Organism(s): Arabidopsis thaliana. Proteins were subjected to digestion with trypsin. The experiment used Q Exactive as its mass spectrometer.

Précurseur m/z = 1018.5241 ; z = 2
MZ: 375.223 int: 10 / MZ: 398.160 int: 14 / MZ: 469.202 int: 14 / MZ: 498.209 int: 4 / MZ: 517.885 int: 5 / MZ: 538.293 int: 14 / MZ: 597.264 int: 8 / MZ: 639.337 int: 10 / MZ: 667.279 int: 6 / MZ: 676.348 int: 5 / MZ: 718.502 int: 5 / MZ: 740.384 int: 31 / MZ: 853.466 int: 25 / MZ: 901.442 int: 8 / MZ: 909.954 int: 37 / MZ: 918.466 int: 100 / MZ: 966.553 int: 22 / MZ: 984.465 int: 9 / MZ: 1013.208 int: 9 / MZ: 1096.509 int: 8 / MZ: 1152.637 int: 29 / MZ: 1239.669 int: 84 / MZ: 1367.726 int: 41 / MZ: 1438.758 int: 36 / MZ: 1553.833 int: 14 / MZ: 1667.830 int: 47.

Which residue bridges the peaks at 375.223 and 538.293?
With a residue mass of 163.063, tyrosine (Y) matches the gap of 163.070.

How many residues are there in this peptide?
Residues: 18.

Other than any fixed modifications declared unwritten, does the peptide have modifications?
No, there is none to report.

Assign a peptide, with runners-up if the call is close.
SLPADNAQSWLLTTYLDK
Estimated probability: 99%

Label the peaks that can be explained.
375.223: y3; 469.202: int(PADNA); 538.293: y4; 597.264: int(PADNAQ); 639.337: y5; 740.384: y6; 853.466: y7; 909.954: y16-17(2+); 918.466: y16(2+); 966.553: y8; 1152.637: y9; 1239.669: y10; 1367.726: y11; 1438.758: y12; 1667.830: y14

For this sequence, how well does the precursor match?
Computed m/z 1018.5204, giving +3.6 ppm error.

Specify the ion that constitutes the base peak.
What appears at m/z 918.466 is y16(2+), namely the last 16 residues (PADNAQSWLLTTYLDK), charge 2+.

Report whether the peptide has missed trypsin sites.
No, none.

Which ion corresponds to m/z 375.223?
What appears at m/z 375.223 is y3, namely the last 3 residues (LDK), charge 1+.